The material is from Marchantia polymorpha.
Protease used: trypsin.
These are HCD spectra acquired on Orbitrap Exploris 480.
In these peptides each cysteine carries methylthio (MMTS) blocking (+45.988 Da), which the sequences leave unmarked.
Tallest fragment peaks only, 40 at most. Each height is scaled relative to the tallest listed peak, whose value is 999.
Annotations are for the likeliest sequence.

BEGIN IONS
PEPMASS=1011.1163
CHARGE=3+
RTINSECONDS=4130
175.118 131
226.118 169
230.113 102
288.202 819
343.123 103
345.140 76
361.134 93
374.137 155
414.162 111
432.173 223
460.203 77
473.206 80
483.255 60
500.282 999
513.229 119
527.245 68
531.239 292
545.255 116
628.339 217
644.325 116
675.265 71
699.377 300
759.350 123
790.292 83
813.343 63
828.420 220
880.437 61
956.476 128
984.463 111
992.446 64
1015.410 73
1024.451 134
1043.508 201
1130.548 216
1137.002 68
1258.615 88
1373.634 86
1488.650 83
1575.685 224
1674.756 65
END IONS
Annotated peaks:
ion	m/z
y1	175.12
y2	288.20
y4	500.28
y5	628.34
y6	699.38
y7	828.42
y8	956.48
y9	1043.51
y10	1130.55
y12	1373.63
y13	1488.65
y14	1575.69
y15	1674.76
y18 2+	1024.45
y20 2+	1137.00
b5	460.20
b6	531.24
b7	644.33
b8	759.35
b10	984.46
y4-NH3	483.26
y18-CH4SO 2+	992.45
b6-H2O	513.23
int PQ	226.12
int SAA	230.11
int SQE	345.14
int SDSA	361.13
int PEM[+15.9949]	374.14
int SSQE	432.17
int PEM[+15.9949]V	473.21
int PEM[+15.9949]VSD	675.27
Peptide: VSDSAAIDPQPEM[+15.9949]VSDDQSSQEAQPDLR (high, 99%)
Modified residues: oxidation on M13
Formula: C122H195N35O53S
Theoretical neutral mass: 3030.3360 Da
Intensity explained: 88%
Backbone bonds with an ion: 18 of 27
Measured neutral mass: 3030.327 Da